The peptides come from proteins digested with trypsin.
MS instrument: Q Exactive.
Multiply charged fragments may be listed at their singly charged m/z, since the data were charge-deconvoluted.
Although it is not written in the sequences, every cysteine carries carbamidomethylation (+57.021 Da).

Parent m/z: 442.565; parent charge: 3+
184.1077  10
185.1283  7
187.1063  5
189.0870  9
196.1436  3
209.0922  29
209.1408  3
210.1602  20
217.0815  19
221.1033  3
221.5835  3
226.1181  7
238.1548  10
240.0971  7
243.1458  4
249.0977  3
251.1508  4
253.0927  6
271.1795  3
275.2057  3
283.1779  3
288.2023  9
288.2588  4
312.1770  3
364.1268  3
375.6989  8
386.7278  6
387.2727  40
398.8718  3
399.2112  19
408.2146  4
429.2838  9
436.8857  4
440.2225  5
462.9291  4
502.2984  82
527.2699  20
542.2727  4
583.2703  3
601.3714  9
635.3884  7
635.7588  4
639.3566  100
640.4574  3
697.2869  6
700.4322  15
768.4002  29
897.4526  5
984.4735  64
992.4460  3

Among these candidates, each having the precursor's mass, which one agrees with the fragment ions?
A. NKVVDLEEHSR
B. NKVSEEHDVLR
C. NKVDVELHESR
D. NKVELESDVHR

Option B.

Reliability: 99%
Annotated peaks: 187.11 internal VS, 189.09 internal SE-28, 217.08 internal SE, 226.12 b2-17, 243.15 b2, 253.09 internal HD, 271.18 y2-17, 288.20 y2, 375.70 y6-18^2+, 387.27 y3, 436.89 precursor-17^3+, 440.22 y7-18^2+, 502.30 y4, 542.27 y9^2+, 639.36 y5, 768.40 y6, 897.45 y7, 984.47 y8